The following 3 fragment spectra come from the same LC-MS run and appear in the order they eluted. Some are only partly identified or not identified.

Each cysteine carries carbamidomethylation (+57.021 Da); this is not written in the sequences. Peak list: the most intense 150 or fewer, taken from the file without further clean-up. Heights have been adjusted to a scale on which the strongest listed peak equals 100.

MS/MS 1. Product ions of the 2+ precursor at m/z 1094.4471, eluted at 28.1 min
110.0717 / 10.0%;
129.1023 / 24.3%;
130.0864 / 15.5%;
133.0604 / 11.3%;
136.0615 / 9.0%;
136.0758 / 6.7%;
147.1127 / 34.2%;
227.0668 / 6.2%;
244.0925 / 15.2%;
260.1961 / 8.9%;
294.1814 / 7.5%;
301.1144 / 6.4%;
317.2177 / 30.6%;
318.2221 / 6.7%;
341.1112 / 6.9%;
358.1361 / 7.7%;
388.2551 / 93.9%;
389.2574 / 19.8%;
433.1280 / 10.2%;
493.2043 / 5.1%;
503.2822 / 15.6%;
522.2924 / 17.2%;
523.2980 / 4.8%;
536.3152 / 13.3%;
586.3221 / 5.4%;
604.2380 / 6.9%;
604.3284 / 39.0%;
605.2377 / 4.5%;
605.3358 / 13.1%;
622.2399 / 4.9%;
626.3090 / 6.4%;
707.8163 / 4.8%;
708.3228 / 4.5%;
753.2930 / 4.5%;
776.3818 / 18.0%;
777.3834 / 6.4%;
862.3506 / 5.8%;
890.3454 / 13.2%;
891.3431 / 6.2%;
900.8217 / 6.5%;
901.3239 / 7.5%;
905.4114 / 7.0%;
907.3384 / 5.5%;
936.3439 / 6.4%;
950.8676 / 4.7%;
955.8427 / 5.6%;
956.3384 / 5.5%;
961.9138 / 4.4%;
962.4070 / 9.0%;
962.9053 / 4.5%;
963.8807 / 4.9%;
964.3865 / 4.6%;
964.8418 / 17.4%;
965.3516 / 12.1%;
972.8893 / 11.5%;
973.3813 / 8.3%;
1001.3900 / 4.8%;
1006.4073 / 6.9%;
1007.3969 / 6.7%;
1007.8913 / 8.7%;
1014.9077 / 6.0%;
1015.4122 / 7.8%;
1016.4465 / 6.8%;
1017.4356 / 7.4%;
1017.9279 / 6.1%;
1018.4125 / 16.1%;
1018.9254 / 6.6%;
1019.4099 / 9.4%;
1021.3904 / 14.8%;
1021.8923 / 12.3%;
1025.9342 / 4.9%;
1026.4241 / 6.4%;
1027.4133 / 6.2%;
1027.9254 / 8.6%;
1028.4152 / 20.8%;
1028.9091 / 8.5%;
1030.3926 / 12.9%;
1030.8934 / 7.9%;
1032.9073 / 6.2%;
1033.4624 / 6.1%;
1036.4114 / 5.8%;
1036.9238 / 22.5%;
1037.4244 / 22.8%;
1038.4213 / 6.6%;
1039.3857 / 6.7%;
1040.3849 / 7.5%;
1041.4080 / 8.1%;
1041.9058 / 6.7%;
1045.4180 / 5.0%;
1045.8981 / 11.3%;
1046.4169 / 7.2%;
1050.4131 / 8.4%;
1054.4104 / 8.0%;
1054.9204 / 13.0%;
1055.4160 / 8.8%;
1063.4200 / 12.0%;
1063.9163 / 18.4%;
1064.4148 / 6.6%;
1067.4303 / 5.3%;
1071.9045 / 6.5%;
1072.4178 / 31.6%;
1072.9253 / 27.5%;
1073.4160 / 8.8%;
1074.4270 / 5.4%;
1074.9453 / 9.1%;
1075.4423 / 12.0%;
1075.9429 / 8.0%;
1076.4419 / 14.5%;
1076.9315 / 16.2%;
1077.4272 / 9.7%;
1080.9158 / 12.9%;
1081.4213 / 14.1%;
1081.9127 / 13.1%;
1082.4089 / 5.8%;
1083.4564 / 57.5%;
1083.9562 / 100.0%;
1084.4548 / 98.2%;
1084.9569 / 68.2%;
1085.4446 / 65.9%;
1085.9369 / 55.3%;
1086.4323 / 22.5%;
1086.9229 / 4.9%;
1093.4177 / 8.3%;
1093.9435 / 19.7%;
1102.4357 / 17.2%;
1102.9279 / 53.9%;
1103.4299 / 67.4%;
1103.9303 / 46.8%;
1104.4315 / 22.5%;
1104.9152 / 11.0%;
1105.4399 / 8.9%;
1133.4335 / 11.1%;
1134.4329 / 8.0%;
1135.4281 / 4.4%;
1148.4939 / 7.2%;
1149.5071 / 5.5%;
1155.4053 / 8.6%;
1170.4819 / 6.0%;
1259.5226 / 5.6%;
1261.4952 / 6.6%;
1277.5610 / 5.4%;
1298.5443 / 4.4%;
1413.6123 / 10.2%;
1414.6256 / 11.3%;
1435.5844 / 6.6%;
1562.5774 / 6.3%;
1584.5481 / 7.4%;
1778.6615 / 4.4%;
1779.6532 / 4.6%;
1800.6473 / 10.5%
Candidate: DQGGYTMHQDQEGDTDAGLK plus a sodium ion in place of a proton (+21.982 Da), site not determined, highly likely, 90%
From protein: Microtubule-associated protein tau (MAPT, P10636)
Peaks accounted for: 110.0717: H immonium; 129.1023: y1-H2O; 130.0864: y1-NH3; 136.0758: Y immonium; 147.1127: y1; 227.0668: b2-NH3; 244.0925: b2; 260.1961: y2; 301.1144: b3; 317.2177: y3; 318.2221: y3 isotope; 341.1112: b4-NH3; 358.1361: b4; 388.2551: y4; 389.2574: y4 isotope; 503.2822: y5; 586.3221: y6-H2O; 604.2380: b6-H2O; 604.3284: y6; 605.2377: b6-H2O isotope; 605.3358: y6 isotope; 622.2399: b6; 753.2930: b7; 776.3818: y8; 777.3834: y8 isotope; 862.3506: a8; 890.3454: b8; 891.3431: b8 isotope; 900.8217: b16++; 901.3239: b16++ isotope; 905.4114: y9; 936.3439: b17++; 955.8427: b18-H2O++; 956.3384: b18-H2O++ isotope; 963.8807: y18-H2O++; 964.3865: y18-H2O++ isotope; 964.8418: b18++; 965.3516: b18++ isotope; 972.8893: y18++; 1001.3900: b9-NH3; 1016.4465: y10-NH3; 1018.4125: b9; 1019.4099: b9 isotope; 1021.3904: b19++; 1021.8923: b19++ isotope; 1027.9254: y19-H2O++; 1028.4152: y19-NH3++; 1028.9091: y19-NH3++ isotope; 1033.4624: y10; 1036.9238: y19++; 1037.4244: y19++ isotope; 1085.4446: parent-H2O++; 1085.9369: parent-H2O++ isotope; 1086.4323: parent-H2O++ 2nd isotope; 1155.4053: b10; 1170.4819: y11; 1298.5443: y12; 1435.5844: y13; 1584.5481: b14; 1800.6473: b16

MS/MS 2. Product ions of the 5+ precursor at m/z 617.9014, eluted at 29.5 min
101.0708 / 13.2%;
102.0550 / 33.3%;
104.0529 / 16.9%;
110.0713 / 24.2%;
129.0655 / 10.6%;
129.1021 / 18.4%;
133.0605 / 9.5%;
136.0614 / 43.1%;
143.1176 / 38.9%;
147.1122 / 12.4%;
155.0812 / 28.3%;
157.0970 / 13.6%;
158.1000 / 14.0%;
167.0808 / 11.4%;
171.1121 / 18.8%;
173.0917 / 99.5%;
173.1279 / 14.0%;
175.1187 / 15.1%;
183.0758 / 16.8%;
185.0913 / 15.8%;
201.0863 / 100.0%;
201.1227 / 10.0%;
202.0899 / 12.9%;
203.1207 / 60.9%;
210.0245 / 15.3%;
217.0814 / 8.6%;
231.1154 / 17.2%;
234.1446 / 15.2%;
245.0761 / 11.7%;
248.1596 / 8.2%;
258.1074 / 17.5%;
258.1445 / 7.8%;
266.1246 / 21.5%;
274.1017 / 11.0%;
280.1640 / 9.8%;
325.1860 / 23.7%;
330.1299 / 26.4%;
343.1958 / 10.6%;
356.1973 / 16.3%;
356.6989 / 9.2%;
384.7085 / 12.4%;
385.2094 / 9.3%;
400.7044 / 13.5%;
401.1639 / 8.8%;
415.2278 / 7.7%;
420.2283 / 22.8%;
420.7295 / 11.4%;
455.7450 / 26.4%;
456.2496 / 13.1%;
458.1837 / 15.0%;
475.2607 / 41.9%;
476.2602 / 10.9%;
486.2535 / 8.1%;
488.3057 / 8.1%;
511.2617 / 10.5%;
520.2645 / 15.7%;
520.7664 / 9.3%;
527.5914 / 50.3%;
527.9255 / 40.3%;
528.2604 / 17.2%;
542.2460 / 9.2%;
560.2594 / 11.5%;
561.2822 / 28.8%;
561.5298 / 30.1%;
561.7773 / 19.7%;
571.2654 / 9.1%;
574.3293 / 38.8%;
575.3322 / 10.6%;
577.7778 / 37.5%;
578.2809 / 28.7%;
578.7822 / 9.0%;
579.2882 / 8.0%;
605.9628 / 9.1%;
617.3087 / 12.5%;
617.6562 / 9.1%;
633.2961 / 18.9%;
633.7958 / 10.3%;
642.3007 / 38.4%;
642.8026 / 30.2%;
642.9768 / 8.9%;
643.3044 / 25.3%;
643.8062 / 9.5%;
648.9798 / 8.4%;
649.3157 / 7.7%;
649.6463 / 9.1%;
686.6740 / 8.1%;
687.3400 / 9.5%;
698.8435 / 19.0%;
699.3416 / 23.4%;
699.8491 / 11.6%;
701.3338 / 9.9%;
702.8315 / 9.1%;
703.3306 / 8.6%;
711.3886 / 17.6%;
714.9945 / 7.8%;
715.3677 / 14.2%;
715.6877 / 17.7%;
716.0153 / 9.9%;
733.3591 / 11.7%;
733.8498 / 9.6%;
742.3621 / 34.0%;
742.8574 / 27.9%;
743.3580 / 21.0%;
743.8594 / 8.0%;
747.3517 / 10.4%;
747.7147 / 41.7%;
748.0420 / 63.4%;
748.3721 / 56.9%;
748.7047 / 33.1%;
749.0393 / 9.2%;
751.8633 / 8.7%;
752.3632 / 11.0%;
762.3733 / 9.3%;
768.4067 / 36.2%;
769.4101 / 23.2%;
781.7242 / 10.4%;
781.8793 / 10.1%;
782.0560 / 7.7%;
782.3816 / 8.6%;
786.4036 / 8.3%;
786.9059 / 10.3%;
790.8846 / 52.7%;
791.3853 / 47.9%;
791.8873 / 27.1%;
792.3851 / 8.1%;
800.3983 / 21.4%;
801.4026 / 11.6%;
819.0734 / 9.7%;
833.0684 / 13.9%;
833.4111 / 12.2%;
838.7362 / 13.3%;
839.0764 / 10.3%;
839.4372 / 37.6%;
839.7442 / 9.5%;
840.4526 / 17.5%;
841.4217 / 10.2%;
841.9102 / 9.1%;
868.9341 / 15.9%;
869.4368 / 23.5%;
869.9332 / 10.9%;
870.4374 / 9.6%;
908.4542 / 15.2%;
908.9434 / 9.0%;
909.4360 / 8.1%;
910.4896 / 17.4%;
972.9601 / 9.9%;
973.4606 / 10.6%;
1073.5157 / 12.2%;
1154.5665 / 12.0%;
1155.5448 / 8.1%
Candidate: AEEAGIGDTPSLEDEAAGHVTQ(+0.98)ARMVSKSK, more likely than not, 70%
Peaks accounted for: 102.0550: E immonium; 104.0529: M immonium; 110.0713: H immonium; 129.1021: y1-H2O; 147.1122: y1; 173.0917: a2; 183.0758: b2-H2O; 201.0863: b2; 202.0899: b2 isotope; 234.1446: y2; 258.1074: EAG internal; 266.1246: AGH internal; 274.1017: GDT internal; 330.1299: b3; 401.1639: b4; 458.1837: b5; 542.2460: PSLED internal; 571.2654: b6; 605.9628: y17+++; 648.9798: y18+++; 649.3157: y18+++ isotope; 649.6463: y18+++ 2nd isotope; 686.6740: y19+++; 715.3677: y13++; 715.6877: y20+++; 748.0420: y21+++; 748.3721: y21+++ isotope; 748.7047: y21+++ 2nd isotope; 749.0393: y21+++ 3rd isotope; 781.7242: y22+++; 782.0560: y22+++ isotope; 786.4036: y15++; 786.9059: y15++ isotope; 908.4542: y17++; 972.9601: y18++; 973.4606: y18++ isotope

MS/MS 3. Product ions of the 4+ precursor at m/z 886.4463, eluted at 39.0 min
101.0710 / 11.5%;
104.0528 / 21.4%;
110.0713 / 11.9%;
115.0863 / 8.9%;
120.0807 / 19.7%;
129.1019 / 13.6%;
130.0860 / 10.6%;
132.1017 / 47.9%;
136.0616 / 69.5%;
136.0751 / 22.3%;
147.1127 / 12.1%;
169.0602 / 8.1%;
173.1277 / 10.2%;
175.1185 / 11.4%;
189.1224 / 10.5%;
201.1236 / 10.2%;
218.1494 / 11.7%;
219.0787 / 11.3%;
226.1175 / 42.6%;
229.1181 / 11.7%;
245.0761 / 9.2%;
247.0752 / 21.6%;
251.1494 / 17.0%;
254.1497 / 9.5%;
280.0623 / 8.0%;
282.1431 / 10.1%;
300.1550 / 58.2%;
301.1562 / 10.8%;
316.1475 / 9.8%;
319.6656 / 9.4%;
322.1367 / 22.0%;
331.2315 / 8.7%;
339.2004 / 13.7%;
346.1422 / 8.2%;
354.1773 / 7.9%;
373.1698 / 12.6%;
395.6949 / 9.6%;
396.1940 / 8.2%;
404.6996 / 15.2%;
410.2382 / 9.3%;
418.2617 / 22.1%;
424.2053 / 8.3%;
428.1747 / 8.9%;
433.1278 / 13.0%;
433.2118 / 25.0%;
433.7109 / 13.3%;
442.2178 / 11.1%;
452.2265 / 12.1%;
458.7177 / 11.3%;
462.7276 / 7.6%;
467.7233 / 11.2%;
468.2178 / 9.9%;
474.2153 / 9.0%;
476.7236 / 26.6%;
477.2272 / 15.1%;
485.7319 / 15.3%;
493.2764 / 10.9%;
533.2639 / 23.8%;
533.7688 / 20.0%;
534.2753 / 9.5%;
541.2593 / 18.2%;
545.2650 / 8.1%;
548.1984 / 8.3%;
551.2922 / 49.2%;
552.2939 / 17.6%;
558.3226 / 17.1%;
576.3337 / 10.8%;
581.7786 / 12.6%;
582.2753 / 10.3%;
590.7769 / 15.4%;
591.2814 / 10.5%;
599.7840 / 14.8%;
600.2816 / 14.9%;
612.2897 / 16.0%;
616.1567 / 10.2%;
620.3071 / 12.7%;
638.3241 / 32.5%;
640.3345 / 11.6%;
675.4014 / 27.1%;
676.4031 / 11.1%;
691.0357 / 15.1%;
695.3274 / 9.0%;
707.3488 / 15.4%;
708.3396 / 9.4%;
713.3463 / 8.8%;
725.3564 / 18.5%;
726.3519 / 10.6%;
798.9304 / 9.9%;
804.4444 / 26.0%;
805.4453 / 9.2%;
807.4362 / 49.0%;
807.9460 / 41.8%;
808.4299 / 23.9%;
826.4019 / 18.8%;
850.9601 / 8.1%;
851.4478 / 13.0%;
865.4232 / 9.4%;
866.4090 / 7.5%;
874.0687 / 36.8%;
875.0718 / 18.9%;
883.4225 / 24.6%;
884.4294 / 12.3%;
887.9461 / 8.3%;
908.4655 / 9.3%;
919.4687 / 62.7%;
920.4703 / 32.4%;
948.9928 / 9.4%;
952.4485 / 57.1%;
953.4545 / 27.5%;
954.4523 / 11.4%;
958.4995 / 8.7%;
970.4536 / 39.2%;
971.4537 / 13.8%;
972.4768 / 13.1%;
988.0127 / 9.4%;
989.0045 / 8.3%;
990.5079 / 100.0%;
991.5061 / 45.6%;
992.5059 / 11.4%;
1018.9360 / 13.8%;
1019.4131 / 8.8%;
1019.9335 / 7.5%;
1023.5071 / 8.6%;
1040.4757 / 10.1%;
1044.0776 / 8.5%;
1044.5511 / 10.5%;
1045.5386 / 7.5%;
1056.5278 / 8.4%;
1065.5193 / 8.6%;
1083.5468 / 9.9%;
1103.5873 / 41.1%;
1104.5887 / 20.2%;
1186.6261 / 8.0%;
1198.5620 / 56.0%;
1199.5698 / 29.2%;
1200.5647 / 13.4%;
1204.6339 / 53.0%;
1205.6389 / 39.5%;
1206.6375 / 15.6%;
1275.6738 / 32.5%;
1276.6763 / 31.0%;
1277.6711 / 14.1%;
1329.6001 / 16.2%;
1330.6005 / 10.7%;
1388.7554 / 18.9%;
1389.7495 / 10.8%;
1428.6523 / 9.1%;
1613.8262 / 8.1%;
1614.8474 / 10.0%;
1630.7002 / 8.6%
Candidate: HLSNVSSTGSIDMVDSPQLATLADEVSASLAKQGL as its M+1 isotope, about even, 50%; or HLSNVSSTGSIDMVDSPQLATLADEVSASLAKQ(+0.98)GL, less likely, 35%
Either deamidation, or the instrument picked a heavier isotope.
From protein: Microtubule-associated protein tau (MAPT, P10636)
Peaks accounted for (top candidate): 101.0710: Q immonium; 104.0528: M immonium; 110.0713: H immonium; 132.1017: y1; 189.1224: y2; 251.1494: b2; 300.1550: y3-NH3; 301.1562: y3-NH3 isotope; 316.1475: SID internal; 319.6656: b6++; 339.2004: PQL internal; 346.1422: DMV internal; 354.1773: b7-H2O++; 373.1698: GSID internal; 404.6996: b8-H2O++; 410.2382: PQLA internal; 428.1747: DSPQ internal; 433.2118: b9-H2O++; 433.7109: b9-H2O++ isotope; 442.2178: b9++; 452.2265: b4; 476.7236: b10-H2O++; 477.2272: b10-H2O++ isotope; 485.7319: b10++; 533.2639: b11-H2O++; 533.7688: b11-H2O++ isotope; 534.2753: b11-H2O++ 2nd isotope; 551.2922: b5; 552.2939: b5 isotope; 590.7769: b12-H2O++; 591.2814: b12-H2O++ isotope; 599.7840: b12++; 600.2816: b12++ isotope; 620.3071: b6-H2O; 638.3241: b6; 707.3488: b7-H2O; 708.3396: b7-NH3; 725.3564: b7; 826.4019: b8; 865.4232: b9-H2O; 866.4090: b9-NH3; 883.4225: b9; 884.4294: b9 isotope; 952.4485: b10-H2O; 953.4545: b10-H2O isotope; 954.4523: b10-H2O 2nd isotope; 970.4536: b10; 971.4537: b10 isotope; 1065.5193: b11-H2O; 1083.5468: b11; 1198.5620: b12; 1199.5698: b12 isotope; 1200.5647: b12 2nd isotope; 1329.6001: b13; 1330.6005: b13 isotope

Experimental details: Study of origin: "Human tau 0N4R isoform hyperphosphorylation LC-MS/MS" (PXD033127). Material from Homo sapiens was analysed. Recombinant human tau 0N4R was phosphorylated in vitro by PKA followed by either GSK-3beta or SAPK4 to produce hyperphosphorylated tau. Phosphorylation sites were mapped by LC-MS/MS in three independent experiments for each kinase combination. Cleavage enzyme: trypsin. Acquired on Q Exactive.